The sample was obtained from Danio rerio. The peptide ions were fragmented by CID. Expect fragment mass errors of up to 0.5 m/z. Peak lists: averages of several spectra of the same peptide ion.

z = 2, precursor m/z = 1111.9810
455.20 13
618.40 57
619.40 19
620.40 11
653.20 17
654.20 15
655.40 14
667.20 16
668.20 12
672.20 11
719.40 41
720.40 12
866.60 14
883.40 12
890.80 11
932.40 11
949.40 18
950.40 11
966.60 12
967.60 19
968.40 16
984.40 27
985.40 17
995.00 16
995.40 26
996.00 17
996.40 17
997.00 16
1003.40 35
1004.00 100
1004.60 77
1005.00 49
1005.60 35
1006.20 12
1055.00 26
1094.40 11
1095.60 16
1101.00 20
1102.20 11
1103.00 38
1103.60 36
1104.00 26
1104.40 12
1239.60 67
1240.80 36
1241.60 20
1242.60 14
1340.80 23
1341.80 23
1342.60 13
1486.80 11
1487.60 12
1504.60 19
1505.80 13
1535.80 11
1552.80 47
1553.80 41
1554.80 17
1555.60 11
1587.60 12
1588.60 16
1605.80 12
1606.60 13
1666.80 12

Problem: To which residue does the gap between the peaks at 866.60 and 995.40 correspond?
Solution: It works out to 128.80, which fits glutamate (E) (residue mass 129.04).

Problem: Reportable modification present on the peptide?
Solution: The answer is no.

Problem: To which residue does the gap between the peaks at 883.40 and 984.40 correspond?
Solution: Observed difference: 101.00. Matching residue: threonine (T). Residue mass: 101.05.

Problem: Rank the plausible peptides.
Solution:
- DTPENNPDTPFEFTPENMK | 99%

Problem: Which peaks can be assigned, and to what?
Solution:
618.40  y5
719.40  y6
866.60  y7
995.40  y8
1239.60  y10
1340.80  y11
1552.80  y13
1666.80  y14
1004.00  y17 2+
883.40  b8
984.40  b9
1504.60  b13
1605.80  b14
1535.80  y13-NH3
653.20  b6-H2O
1486.80  b13-H2O
1487.60  b13-NH3
1587.60  b14-H2O
1588.60  b14-NH3
1103.00  precursor-H2O 2+
619.40  y5 isotope
720.40  y6 isotope
985.40  b9 isotope
1341.80  y11 isotope
1553.80  y13 isotope

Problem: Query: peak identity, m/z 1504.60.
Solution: m/z 1504.60 is due to b13, that is, the first 13 residues (DTPENNPDTPFEF), charge 1+.

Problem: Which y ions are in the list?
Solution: y5, y6, y7, y8, y10, y11, y13, y14 and y17.

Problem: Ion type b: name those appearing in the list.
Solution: b8, b9, b13 and b14.

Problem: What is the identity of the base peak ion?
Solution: The peak at m/z 1004.00 is y17 2+: the last 17 residues (PENNPDTPFEFTPENMK), charge 2+.